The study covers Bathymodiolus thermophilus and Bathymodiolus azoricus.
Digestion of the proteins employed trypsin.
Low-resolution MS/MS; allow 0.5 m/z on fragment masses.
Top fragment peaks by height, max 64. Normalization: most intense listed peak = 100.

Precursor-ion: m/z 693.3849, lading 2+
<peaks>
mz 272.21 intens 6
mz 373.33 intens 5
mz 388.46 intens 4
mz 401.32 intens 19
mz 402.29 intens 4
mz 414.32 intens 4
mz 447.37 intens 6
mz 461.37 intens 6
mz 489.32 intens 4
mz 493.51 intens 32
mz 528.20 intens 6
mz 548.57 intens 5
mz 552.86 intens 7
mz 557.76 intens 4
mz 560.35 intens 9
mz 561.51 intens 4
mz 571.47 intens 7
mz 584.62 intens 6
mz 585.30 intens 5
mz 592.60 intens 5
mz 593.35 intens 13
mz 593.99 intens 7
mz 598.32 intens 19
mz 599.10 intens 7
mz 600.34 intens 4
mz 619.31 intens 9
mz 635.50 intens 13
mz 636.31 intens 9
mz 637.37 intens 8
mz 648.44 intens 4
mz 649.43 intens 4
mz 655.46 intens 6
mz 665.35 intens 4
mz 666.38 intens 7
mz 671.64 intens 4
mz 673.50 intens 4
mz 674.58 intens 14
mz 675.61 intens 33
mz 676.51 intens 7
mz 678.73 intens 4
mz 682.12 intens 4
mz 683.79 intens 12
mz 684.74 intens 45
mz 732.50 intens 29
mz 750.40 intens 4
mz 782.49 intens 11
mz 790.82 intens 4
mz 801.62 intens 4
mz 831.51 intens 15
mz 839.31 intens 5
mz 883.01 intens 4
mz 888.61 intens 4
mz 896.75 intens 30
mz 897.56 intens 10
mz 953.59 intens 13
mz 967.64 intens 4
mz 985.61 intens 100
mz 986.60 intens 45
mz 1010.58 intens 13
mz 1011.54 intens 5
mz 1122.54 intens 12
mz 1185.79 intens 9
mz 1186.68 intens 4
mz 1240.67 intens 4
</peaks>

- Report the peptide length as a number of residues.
  Residue count: 15.

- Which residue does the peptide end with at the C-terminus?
  K, that is, lysine.

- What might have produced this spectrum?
  SIAEPSGALATAGLK [near certain]

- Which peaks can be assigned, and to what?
  272.21 b3 | 373.33 a4 | 388.46 y4 | 401.32 b4 | 402.29 b4 M+1 | 489.32 y5 | 493.51 y11^2+ | 560.35 y6 | 561.51 y6 M+1 | 585.30 b6 | 593.35 y13^2+ | 655.46 y7-H2O | 673.50 y7 | 684.74 precursor-H2O^2+ | 801.62 y9 | 888.61 y10 | 897.56 b10 | 967.64 y11-H2O | 985.61 y11 | 986.60 y11 M+1 | 1185.79 y13 | 1186.68 y13 M+1

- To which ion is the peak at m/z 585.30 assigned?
  The ion b6 gives the peak at m/z 585.30; it corresponds to the first 6 residues (SIAEPS), charge 1+.

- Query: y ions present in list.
  y4, y5, y6, y7, y9, y10, y11 and y13.